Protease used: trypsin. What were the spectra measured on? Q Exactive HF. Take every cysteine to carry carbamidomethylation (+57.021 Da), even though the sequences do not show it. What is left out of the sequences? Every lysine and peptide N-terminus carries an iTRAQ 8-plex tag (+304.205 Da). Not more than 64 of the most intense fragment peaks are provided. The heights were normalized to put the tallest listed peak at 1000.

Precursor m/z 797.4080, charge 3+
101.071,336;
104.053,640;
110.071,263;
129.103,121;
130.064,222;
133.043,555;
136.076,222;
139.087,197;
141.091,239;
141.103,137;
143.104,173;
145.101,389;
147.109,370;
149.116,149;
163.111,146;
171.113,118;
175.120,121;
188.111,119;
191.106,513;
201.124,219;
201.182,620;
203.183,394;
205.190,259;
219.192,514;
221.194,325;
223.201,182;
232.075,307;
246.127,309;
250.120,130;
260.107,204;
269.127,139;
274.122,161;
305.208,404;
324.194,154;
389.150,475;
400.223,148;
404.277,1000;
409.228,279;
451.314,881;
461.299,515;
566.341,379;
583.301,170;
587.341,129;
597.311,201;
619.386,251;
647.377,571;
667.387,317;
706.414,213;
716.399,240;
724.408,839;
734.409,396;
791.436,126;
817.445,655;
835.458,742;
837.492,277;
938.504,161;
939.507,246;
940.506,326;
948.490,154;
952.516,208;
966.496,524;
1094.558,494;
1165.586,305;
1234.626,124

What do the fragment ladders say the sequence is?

The 3+ precursor at m/z 797.4080 corresponds to a neutral mass of 2389.202 Da.

Reading from the C-terminal end, the y series starts at water plus a proton (19.018):
y1 451.314: +432.296 = K(+304.21)
y2 566.341: +115.027 = D
y3 667.387: +101.046 = T
y4 724.408: +57.021 = G
y5 837.492: +113.084 = L/I
y6 952.516: +115.024 = D
From the final y ion to the full peptide (MH+): 1437.69 = an open gap

b ladder (N-terminus first), start = proton (1.007):
b1 404.277: +403.270 = V with the terminal +304.21
b2 461.299: +57.022 = G
b3 647.377: +186.078 = W
b4 734.409: +87.032 = S
b5 835.458: +101.049 = T
b6 966.496: +131.038 = M
b7 1094.558: +128.062 = Q
b8 1165.586: +71.028 = A

b 1165.586 plus y 952.516 differs from the neutral mass plus two protons by 273.11 = a gap (could be C(+57.02) + L/I, or S + W, in either order)

Together the steps give VGWSTMQA<gap 273.11>DLGTDK, with each open stretch written as its mass. Any L could be I.

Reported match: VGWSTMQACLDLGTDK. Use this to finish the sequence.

C(cam)L accounts for the 273.11 gap (calc. 273.115).
Peptide mass: 2389.223 Da (calculated).

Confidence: very strong
Matched peaks: 404.277 -> b1; 451.314 -> y1; 724.408 -> y4; 835.458 -> b5; 817.445 -> b5-H2O; 104.053 -> immonium M; 647.377 -> b3; 133.043 -> immonium C(cam); 966.496 -> b6; 461.299 -> b2; 1094.558 -> b7; 305.208 -> whole tag; 734.409 -> b4; 566.341 -> y2; 101.071 -> immonium Q; 667.387 -> y3; 246.127 -> internal CL-CO; 232.075 -> internal AC; 1165.586 -> b8; 837.492 -> y5; 619.386 -> a3; 716.399 -> b4-H2O; 706.414 -> a4; 952.516 -> y6; 274.122 -> internal CL; 938.504 -> a6; 948.490 -> b6-H2O; 171.113 -> internal LG